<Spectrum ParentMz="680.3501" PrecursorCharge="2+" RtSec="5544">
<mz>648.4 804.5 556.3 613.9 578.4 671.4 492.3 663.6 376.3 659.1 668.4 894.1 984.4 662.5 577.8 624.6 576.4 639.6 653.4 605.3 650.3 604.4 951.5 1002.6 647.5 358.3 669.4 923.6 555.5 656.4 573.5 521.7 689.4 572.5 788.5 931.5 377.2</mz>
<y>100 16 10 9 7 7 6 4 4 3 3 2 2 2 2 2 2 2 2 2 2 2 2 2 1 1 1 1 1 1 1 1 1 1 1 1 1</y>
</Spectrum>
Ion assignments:
556.3 → y4
804.5 → b5
984.4 → y8-H2O
Top hit: [+229.1629]-QAFIDFM[+15.9949]SR, firm
Modified residues: a TMT 6/10/11-plex tag on the N-terminus and oxidation on M7
Elemental formula: C58[13C]4H95N14[15N]O17S
Error: +0.1 ppm
Share of listed intensity explained: 13%
Bonds covered: 1 of 8
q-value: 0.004
Neutral mass: 1358.686 Da
Termini: one end was not made by the enzyme
Residues the ladder does not order: Q1-D5, F6-R9

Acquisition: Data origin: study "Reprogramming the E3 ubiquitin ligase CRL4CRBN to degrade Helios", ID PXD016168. Species: Homo sapiens. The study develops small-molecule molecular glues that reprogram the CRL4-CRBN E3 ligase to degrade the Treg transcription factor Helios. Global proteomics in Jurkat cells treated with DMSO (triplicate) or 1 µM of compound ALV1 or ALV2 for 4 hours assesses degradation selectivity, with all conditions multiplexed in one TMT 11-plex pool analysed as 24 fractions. Recorded for this sample: run type: fraction series; strain: Jurkat; material: cells; health: T-cell acute lymphoblastic leukemia cell line; time: 4 hours; tmt channels: vehicle (DMSO) x3, ALV1 1 µM, ALV2 1 µM; fraction: 24. Proteolytic enzyme: trypsin. These are CID spectra acquired on Orbitrap Fusion Lumos. Fragment m/z values are accurate only to about 0.5.